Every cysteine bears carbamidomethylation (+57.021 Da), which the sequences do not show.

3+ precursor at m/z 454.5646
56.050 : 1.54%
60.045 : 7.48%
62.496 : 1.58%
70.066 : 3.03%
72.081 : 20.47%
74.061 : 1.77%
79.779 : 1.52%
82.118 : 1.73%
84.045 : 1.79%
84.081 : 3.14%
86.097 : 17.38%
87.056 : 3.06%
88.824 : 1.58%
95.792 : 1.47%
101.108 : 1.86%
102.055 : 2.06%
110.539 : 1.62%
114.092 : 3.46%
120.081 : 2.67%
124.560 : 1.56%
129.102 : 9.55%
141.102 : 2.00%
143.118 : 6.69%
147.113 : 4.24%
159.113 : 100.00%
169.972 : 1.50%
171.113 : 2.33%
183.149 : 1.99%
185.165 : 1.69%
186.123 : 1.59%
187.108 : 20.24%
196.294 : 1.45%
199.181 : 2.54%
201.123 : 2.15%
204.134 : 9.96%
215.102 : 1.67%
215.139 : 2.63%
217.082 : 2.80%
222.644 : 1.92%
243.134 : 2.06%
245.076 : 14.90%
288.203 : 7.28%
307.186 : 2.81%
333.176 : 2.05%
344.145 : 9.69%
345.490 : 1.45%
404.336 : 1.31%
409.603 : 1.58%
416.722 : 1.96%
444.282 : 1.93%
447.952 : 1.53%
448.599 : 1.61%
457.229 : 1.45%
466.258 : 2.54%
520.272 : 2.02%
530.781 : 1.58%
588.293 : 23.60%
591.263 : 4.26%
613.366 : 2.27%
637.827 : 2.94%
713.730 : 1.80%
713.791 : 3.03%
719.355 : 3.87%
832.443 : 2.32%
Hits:
1) SVDEVLKEEEGK	99%
Modifications: none; Calculated mass: 1360.6722 Da; Error: -0.2 ppm; Bond coverage: 10 of 11; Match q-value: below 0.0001; Source protein: Phosphoserine phosphatase (CNAG_07740, J9VQI2); Protein positions: 252-263; Protein's organism: Cryptococcus neoformans
Assignments: 60.045 a1, 72.081 imm V, 74.061 y1++, 84.045 imm E-H2O, 84.081 imm K-NH3, 86.097 imm L/I, 101.108 imm K, 102.055 imm E, 129.102 y1-H2O, 147.113 y1, 159.113 a2, 186.123 y2-H2O, 187.108 b2, 204.134 y2, 215.102 internal-VD, 217.082 internal-DE-CO, 245.076 internal-DE, 333.176 y3, 344.145 internal-VDE, 416.722 y7++, 457.229 internal-DEVL, 466.258 y8++, 530.781 y9++, 588.293 y10++, 591.263 y5, 637.827 y11++, 719.355 y6, 832.443 y7

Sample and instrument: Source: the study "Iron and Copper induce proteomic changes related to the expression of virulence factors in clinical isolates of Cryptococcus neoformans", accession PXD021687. Sample source (organism): Cryptococcus neoformans VNI. Experimental condition: strain: clinical isolate 2807 (VNI); material: cytoplasmic protein extract of yeast cells; medium: minimal medium. The protease used was trypsin. Acquisition was done on Q Exactive HF.